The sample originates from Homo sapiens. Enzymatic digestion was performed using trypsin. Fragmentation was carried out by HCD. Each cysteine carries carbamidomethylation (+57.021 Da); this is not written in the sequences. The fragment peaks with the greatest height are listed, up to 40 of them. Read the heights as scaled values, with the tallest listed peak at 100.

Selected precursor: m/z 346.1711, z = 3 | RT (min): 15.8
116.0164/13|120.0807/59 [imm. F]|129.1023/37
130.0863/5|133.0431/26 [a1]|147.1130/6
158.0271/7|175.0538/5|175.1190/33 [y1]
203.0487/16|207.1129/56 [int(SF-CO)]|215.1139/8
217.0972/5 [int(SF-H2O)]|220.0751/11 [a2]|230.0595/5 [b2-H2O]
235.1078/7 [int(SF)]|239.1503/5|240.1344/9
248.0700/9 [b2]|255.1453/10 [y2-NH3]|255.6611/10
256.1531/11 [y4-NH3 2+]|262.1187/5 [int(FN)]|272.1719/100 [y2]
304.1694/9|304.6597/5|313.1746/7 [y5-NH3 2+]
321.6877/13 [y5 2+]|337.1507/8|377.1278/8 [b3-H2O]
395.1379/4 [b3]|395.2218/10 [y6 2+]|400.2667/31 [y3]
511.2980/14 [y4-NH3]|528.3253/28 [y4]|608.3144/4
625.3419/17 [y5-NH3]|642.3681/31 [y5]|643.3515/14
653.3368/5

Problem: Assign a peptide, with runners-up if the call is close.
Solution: {"CSFNQKPR": "99%"}

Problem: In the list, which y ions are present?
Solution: y1, y2, y3, y4, y5 and y6.

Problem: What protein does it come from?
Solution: FXYD domain-containing ion transport regulator 6 (FXYD6, Q9H0Q3), residues 63 to 70.